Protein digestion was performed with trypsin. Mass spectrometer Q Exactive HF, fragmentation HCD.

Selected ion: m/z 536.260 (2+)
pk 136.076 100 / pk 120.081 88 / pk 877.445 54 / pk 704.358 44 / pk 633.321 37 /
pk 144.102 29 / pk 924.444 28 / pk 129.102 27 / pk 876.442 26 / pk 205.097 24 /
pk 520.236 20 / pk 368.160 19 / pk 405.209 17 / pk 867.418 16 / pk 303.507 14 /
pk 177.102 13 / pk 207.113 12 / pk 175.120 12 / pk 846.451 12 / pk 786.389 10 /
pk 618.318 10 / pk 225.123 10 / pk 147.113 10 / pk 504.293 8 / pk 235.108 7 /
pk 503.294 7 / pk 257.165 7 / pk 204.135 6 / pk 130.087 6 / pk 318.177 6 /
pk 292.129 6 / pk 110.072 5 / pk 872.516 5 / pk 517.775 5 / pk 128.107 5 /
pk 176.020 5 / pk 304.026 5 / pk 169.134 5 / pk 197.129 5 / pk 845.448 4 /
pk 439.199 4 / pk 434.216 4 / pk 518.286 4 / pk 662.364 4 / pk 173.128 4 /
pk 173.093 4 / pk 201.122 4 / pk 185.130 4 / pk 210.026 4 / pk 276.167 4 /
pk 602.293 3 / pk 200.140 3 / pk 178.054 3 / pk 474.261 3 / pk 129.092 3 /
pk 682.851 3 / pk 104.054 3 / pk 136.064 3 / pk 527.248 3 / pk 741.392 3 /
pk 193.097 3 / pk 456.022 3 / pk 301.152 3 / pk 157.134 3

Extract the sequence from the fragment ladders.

Given a precursor m/z of 536.260 and a charge of 2+, the neutral mass equals 1070.505 Da.

The y series is read from the C-terminus and starts from water plus a proton (19.018):
y1 147.113: +128.095 = K
y2 204.135: +57.022 = G
y3 318.177: +114.042 = N
y4 405.209: +87.032 = S
y5 520.236: +115.027 = D
y6 633.321: +113.085 = L/I
y7 704.358: +71.037 = A
y8 867.418: +163.060 = Y
y9 924.444: +57.026 = G
Last y ion to MH+: 147.07 = F

b ladder, starting at 1.007 for a proton, read from the N-terminus:
b2 205.097: +204.090 = a gap, perhaps F + G
b3 368.160: +163.063 = Y
b4 439.199: +71.039 = A

Matched to FGYALDSNGK, 1070.503 Da calc. The steps do not tell L from I, so the letters chosen there are not shown by the ladders.

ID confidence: high, 99%
Peak labels:
Imm-F 120.081
y1-18 129.102
y1-17 130.087
Imm-Y 136.076
y1 147.113
int(AL-28) 157.134
a2 177.102
int(AL) 185.130
y2 204.135
b2 205.097
int(YA-28) 207.113
int(YA) 235.108
int(GYA) 292.129
y3-17 301.152
y3 318.177
b3 368.160
y4 405.209
y8^2+ 434.216
b4 439.199
y5 520.236
y6 633.321
y7 704.358
y8 867.418
y9 924.444